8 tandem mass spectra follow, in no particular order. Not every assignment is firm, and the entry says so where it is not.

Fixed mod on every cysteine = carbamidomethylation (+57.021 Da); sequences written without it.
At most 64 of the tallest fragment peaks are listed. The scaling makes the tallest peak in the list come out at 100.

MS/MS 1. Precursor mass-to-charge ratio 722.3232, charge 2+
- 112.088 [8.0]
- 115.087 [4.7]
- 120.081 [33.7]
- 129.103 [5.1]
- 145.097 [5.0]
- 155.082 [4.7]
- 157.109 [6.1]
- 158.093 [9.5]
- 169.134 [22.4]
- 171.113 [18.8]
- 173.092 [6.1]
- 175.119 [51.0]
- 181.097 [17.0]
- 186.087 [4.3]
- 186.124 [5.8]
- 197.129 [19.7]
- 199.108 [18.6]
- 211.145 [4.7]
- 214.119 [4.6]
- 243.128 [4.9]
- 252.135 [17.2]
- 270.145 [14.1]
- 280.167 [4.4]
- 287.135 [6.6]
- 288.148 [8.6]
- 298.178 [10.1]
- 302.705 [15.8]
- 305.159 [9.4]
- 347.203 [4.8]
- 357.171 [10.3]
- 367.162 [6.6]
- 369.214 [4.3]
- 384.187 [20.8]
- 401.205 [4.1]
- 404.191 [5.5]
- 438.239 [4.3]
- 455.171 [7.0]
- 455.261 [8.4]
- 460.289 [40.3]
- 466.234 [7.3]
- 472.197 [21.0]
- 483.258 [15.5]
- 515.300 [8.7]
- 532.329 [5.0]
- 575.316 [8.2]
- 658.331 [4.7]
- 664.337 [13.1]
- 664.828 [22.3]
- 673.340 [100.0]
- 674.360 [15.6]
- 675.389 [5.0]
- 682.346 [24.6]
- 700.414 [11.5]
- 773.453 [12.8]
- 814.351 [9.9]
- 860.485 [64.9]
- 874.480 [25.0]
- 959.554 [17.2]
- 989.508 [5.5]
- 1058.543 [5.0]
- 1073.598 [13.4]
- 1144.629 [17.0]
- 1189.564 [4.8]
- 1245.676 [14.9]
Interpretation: RMS[Phospho]DSSPAPLFR (near certain, 99%)
PTMs: phosphorylation on S3 | Formula: C58H95N18O21PS | Calculated monoisotopic mass: 1442.6378 Da | Matched intensity: 36% | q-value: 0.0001 | Species: Neurospora crassa | Precursor neutral mass: 1442.632 Da | Stretches of unproven order: R1-M2, P7-A8, P9-F11
Annotated peaks: imm. R-NH3 = 112.088; imm. F = 120.081; y(1)-H2O = 157.109; y(1)-NH3 = 158.093; y(1) = 175.119; b(2) = 288.148; y(2)-NH3 = 305.159; b(3)-H3PO4 = 357.171; b(4)-H3PO4 = 472.197; y(4)-NH3 = 515.300; y(4) = 532.329; prec-H3PO4(2+) = 673.340; y(6) = 700.414; b(8)-H3PO4 = 814.351; y(8) = 874.480; y(9) = 989.508; y(11)-H3PO4 = 1189.564

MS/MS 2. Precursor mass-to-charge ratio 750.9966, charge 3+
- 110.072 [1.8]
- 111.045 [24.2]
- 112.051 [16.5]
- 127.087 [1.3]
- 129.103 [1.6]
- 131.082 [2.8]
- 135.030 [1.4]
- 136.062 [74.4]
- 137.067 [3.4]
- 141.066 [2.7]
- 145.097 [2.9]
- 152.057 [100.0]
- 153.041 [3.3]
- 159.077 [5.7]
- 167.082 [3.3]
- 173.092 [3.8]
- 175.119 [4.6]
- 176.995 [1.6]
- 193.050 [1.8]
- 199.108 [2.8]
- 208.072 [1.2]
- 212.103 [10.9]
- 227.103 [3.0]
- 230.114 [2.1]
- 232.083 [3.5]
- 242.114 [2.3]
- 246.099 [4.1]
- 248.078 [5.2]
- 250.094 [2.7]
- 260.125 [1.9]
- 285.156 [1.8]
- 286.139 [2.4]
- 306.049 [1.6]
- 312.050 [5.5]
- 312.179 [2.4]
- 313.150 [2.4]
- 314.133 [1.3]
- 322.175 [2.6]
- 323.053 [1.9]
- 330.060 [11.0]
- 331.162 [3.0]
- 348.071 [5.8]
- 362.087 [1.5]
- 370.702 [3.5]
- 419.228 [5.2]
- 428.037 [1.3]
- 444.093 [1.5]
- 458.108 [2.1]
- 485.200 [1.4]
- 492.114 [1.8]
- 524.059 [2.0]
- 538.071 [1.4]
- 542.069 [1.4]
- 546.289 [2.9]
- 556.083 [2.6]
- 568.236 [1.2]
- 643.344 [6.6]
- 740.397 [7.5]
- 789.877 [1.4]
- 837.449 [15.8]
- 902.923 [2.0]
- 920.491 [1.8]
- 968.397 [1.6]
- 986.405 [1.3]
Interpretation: ASATPESGNTESTT[Phospho]PPPPHHR (toss-up, 60%); or ASATPESGNTES[Phospho]TTPPPPHHR (long shot, 10%); or ASATPES[Phospho]GNTESTTPPPPHHR (long shot, 10%); or ASATPESGNT[Phospho]ESTTPPPPHHR (long shot, 5%)
Species: Neurospora crassa | Precursor neutral mass: 2249.968 Da
Annotated peaks for the leading candidate: imm. H = 110.072; a(2) = 131.082; b(2)-H2O = 141.066; b(2) = 159.077; y(1) = 175.119; b(3)-H2O = 212.103; b(3) = 230.114; internal SAT-H2O = 242.114; internal SAT = 260.125; y(2) = 312.179; b(4)-H2O = 313.150; internal PES = 314.133; y(5)(2+) = 322.175; b(4) = 331.162; y(6)(2+) = 370.702; y(7)(2+) = 419.228; internal PESGN = 485.200; y(4) = 546.289; y(5) = 643.344; y(6) = 740.397; y(7) = 837.449; y(8)-H3PO4 = 920.491

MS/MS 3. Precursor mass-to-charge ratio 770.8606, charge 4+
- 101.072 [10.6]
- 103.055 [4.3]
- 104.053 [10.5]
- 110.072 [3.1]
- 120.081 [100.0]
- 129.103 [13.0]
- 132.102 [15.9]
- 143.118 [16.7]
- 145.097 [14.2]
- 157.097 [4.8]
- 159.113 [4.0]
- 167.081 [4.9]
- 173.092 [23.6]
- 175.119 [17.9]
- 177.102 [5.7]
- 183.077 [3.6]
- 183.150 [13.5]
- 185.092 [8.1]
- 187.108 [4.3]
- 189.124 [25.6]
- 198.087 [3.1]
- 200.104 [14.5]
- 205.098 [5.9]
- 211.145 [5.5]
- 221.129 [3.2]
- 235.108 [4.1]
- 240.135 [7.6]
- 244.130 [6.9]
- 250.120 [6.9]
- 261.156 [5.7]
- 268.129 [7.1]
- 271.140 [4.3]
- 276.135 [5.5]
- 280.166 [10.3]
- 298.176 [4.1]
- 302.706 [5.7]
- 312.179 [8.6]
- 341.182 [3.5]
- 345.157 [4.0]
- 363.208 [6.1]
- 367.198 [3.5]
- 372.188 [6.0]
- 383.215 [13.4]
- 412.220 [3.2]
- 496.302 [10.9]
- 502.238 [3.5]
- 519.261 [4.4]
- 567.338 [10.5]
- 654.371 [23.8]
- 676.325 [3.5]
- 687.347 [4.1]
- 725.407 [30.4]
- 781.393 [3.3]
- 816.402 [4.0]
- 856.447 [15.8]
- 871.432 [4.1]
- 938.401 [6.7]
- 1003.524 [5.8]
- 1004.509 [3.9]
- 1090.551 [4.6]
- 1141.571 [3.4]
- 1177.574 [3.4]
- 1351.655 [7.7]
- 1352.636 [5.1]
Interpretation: TAAQFSVS[Phospho]PSTFQSPISSSSFMASALAHR (toss-up, 45%); or TAAQFSVSPSTFQS[Phospho]PISSSSFMASALAHR (long shot, 35%); or TAAQFS[Phospho]VSPSTFQSPISSSSFMASALAHR (long shot, 10%); or TAAQFSVSPS[Phospho]TFQSPISSSSFMASALAHR (long shot, 5%)
Species: Neurospora crassa | Precursor neutral mass: 3079.413 Da
Annotated peaks for the leading candidate: imm. Q = 101.072; imm. M = 104.053; imm. H = 110.072; imm. F = 120.081; a(2) = 145.097; internal PS-CO = 157.097; internal SV-CO = 159.113; internal PS-H2O = 167.081; b(2) = 173.092; y(1) = 175.119; internal PI-CO = 183.150; internal PS = 185.092; internal SV = 187.108; internal AQ = 200.104; internal PI = 211.145; internal FS = 235.108; b(3) = 244.130; internal AAQ = 271.140; internal QF = 276.135; internal SPI-H2O = 280.166; internal SPI = 298.176; y(2) = 312.179; y(7)(2+) = 363.208; b(4) = 372.188; y(3) = 383.215; y(4) = 496.302; b(5)-NH3 = 502.238; b(5) = 519.261; y(5) = 567.338; y(6) = 654.371; y(13)(2+) = 676.325; b(7)-H2O = 687.347; y(7) = 725.407; y(15)(2+) = 781.393; y(16)-NH3(2+) = 816.402; y(8) = 856.447; b(9)-H3PO4 = 871.432; y(9) = 1003.524; y(10) = 1090.551; y(11) = 1177.574; y(13) = 1351.655

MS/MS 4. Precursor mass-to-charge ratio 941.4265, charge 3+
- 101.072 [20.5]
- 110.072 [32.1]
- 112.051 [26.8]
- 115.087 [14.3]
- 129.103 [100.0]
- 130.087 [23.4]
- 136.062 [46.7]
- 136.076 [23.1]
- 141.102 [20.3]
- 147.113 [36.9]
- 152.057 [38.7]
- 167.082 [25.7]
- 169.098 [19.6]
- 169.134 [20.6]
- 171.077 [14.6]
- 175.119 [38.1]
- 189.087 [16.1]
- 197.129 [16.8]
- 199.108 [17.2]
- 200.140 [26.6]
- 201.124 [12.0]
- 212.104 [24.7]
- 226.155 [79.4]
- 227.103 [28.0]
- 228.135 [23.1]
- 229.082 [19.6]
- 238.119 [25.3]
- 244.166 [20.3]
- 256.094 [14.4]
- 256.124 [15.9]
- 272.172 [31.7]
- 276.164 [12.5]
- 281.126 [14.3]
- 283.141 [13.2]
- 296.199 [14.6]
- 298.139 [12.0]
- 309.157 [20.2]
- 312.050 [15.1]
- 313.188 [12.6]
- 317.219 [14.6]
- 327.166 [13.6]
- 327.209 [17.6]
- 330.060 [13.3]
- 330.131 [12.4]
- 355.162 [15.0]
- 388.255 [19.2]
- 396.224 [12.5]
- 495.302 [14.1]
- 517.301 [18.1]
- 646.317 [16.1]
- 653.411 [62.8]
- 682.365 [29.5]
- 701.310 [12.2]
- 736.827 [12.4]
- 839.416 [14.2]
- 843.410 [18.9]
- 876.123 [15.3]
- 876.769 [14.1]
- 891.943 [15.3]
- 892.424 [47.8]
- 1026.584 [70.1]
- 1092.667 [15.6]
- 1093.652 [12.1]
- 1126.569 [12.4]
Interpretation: [Acetyl]-ADTPKS[Phospho]GQS[Phospho]EEHQAKPVVVDEAGLK (likely, 75%); or [Acetyl]-ADT[Phospho]PKS[Phospho]GQSEEHQAKPVVVDEAGLK (long shot, 10%)
Species: Neurospora crassa | Precursor neutral mass: 2821.258 Da
Annotated peaks for the leading candidate: imm. Q = 101.072; imm. H = 110.072; y(1)-H2O = 129.103; y(1)-NH3 = 130.087; y(1) = 147.113; b(2) = 229.082; y(3) = 317.219; b(3) = 330.131; y(4) = 388.255; y(5) = 517.301; y(10) = 1026.584

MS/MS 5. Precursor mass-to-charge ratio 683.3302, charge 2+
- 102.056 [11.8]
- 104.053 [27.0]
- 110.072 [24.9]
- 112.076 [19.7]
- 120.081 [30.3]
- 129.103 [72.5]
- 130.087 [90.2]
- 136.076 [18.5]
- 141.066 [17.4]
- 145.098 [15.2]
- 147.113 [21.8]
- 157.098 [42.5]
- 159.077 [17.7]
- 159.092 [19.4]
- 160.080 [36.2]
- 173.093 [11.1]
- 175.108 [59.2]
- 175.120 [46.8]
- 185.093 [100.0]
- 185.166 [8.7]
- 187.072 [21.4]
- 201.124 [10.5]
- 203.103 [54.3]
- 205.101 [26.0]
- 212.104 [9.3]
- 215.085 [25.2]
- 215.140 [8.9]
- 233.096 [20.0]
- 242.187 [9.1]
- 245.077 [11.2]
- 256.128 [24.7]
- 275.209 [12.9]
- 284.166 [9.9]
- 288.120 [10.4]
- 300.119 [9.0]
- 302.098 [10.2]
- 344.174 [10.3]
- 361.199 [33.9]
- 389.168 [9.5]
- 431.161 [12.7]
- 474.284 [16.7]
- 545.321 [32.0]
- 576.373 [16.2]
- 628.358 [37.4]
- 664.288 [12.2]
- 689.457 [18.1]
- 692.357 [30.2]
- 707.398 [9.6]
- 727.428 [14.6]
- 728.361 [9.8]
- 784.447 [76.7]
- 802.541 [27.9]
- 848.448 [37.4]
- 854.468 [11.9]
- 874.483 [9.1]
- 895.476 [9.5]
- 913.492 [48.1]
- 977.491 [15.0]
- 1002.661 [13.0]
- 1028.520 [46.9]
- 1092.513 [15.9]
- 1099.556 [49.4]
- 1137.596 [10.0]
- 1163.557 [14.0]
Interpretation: TTADEGVM[Oxidation]ALWR (near certain, 99%)
PTMs: oxidation on M8 | Formula: C58H92N16O20S | Calculated monoisotopic mass: 1364.6395 Da | Matched intensity: 53% | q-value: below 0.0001 | Species: Neurospora crassa | Precursor neutral mass: 1364.646 Da | Stretches of unproven order: G6-V7
Annotated peaks: imm. E = 102.056; imm. M = 104.053; imm. W = 159.092; a(2) = 175.108; y(1) = 175.120; b(2)-H2O = 185.093; b(2) = 203.103; b(3)-H2O = 256.128; internal TAD = 288.120; internal DEG = 302.098; y(2)-NH3 = 344.174; y(2) = 361.199; b(4) = 389.168; y(3) = 474.284; y(4) = 545.321; y(5)-CH4SO = 628.358; y(5) = 692.357; y(6)-CH4SO = 727.428; y(7)-CH4SO = 784.447; y(7) = 848.448; y(8)-CH4SO = 913.492; y(8) = 977.491; y(9)-CH4SO = 1028.520; y(9) = 1092.513; y(10)-CH4SO = 1099.556; y(10) = 1163.557

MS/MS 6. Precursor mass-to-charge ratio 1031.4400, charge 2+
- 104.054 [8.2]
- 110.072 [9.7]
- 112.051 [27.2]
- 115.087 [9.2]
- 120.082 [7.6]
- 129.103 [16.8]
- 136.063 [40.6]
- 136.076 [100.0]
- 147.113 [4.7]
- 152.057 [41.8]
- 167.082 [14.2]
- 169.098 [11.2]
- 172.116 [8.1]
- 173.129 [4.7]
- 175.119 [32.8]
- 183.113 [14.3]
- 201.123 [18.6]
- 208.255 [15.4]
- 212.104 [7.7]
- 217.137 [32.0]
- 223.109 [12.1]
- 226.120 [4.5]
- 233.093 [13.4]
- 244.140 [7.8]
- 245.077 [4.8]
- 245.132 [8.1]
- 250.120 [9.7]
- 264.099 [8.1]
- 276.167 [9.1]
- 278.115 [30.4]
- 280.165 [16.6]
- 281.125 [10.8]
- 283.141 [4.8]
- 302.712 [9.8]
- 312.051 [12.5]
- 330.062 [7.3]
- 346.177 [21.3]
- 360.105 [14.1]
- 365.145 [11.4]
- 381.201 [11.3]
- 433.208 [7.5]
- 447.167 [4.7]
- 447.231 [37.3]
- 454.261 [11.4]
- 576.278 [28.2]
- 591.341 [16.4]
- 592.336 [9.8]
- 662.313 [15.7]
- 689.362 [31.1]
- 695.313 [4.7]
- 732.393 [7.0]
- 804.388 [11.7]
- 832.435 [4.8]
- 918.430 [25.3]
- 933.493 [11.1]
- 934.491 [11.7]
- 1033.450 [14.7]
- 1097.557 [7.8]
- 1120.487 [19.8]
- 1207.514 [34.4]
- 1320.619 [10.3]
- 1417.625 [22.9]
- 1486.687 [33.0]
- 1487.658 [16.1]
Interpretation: LSYNPS[Phospho]LSSDNDIEGNTR (very likely, 95%)
PTMs: phosphorylation on S6 | Formula: C81H129N24O37P | Calculated monoisotopic mass: 2060.8688 Da | Matched intensity: 49% | Species: Neurospora crassa | Precursor neutral mass: 2060.865 Da | Stretches of unproven order: L1-S2, Y3-S6, G15-N16
Annotated peaks: imm. Y = 136.076; a(2) = 173.129; y(1) = 175.119; b(2)-H2O = 183.113; b(2) = 201.123; internal NP = 212.104; internal YN-CO = 250.120; y(2) = 276.167; internal YN = 278.115; b(3)-H2O = 346.177; internal SYN = 365.145; y(4) = 447.231; y(5) = 576.278; y(6) = 689.362; y(13)-H3PO4(2+) = 695.313; y(7) = 804.388; y(8) = 918.430; y(9) = 1033.450; y(10) = 1120.487; y(11) = 1207.514; y(12) = 1320.619; y(14)-H3PO4 = 1486.687

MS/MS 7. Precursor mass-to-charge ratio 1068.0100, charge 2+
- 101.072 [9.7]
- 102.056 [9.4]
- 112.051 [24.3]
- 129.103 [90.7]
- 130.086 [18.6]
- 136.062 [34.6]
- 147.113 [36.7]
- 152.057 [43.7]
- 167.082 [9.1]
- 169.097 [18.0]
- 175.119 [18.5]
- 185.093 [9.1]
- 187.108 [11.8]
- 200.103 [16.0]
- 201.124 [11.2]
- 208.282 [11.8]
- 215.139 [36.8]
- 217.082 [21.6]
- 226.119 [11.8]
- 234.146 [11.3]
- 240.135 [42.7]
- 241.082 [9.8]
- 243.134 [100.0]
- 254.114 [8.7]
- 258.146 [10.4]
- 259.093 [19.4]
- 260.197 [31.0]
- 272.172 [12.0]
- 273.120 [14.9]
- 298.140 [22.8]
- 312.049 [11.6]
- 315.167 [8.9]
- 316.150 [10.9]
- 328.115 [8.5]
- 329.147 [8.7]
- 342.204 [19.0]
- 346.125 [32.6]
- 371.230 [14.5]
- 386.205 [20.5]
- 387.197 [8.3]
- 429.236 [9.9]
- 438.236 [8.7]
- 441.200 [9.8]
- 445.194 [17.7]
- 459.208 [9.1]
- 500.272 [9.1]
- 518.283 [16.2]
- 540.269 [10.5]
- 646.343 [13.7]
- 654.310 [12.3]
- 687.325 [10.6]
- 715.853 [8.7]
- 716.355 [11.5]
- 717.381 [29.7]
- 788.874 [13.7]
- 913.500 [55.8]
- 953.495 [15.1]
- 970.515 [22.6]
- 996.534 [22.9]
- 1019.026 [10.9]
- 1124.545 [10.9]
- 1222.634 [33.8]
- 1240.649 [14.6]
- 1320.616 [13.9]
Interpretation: IEVSEEKPET[Phospho]PVAQEEIK (near certain, 99%)
PTMs: phosphorylation on T10 | Formula: C89H148N21O37P | Calculated monoisotopic mass: 2134.0083 Da | Matched intensity: 71% | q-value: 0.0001 | Species: Neurospora crassa | Precursor neutral mass: 2134.005 Da | Stretches of unproven order: I1-E2, P8-T10, P11-V12
Annotated peaks: imm. Q = 101.072; imm. E = 102.056; y(1)-H2O = 129.103; y(1)-NH3 = 130.086; y(1) = 147.113; internal VS-H2O = 169.097; internal VS = 187.108; internal AQ = 200.103; a(2) = 215.139; internal SE = 217.082; internal EK-H2O = 240.135; internal EE-H2O = 241.082; b(2) = 243.134; internal EK = 258.146; internal EE = 259.093; y(2) = 260.197; internal EVS-H2O = 298.140; internal EVS = 316.150; internal SEE-H2O = 328.115; internal AQE = 329.147; b(3) = 342.204; internal SEE = 346.125; y(3)-H2O = 371.230; b(4) = 429.236; internal EVSE = 445.194; y(4)-H2O = 500.272; y(4) = 518.283; b(5)-H2O = 540.269; y(5) = 646.343; internal PVAQEE = 654.310; b(6) = 687.325; y(12)-H2O(2+) = 715.853; y(12)-NH3(2+) = 716.355; y(6) = 717.381; y(8) = 913.500; y(9)-H3PO4 = 996.534; prec-H3PO4(2+) = 1019.026; b(10)-H3PO4 = 1124.545; y(11)-H3PO4 = 1222.634; y(11) = 1320.616

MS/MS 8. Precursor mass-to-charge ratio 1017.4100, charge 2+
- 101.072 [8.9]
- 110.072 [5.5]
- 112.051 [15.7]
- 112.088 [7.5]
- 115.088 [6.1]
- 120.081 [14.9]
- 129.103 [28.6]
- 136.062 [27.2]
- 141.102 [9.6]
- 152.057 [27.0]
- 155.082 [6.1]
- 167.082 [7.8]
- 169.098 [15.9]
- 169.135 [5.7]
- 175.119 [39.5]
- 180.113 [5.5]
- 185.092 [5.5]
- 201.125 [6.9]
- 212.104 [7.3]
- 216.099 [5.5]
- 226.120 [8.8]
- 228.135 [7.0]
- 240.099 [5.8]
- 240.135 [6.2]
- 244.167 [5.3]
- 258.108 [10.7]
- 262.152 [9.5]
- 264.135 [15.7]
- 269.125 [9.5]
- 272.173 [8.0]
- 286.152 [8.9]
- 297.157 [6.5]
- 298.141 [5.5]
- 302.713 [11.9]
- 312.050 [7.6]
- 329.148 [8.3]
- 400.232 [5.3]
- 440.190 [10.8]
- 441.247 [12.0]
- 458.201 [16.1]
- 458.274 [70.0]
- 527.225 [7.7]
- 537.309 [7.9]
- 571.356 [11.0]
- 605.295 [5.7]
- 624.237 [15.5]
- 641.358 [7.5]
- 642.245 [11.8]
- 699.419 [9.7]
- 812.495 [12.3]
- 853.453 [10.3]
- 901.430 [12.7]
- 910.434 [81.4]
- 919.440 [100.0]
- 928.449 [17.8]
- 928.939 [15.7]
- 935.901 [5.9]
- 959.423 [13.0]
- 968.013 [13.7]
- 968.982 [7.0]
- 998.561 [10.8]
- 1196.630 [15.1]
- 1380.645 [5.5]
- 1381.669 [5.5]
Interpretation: ERGDS[Phospho]DS[Phospho]EGEIQIPVSR (near certain, 99%)
PTMs: phosphorylation on S5 and phosphorylation on S7 | Formula: C75H126N24O38P2 | Calculated monoisotopic mass: 2032.8140 Da | Matched intensity: 30% | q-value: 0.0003 | Species: Neurospora crassa | Precursor neutral mass: 2032.805 Da | Stretches of unproven order: E1-R2, G3-D4, S5-E8, G9-E10, P14-V15
Annotated peaks: imm. Q = 101.072; imm. R-NH3 = 112.088; y(1) = 175.119; y(2) = 262.152; b(2)-NH3 = 269.125; b(2) = 286.152; b(4)-H2O = 440.190; y(4)-NH3 = 441.247; b(4) = 458.201; y(4) = 458.274; b(5)-H3PO4 = 527.225; y(5) = 571.356; b(6)-H3PO4 = 642.245; y(6) = 699.419; y(7) = 812.495; y(9) = 998.561; y(11)-H3PO4 = 1196.630

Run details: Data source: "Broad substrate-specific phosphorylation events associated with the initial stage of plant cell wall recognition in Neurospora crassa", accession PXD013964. The sample originates from Neurospora crassa. Protease for the digest: trypsin. Data were collected on Q Exactive.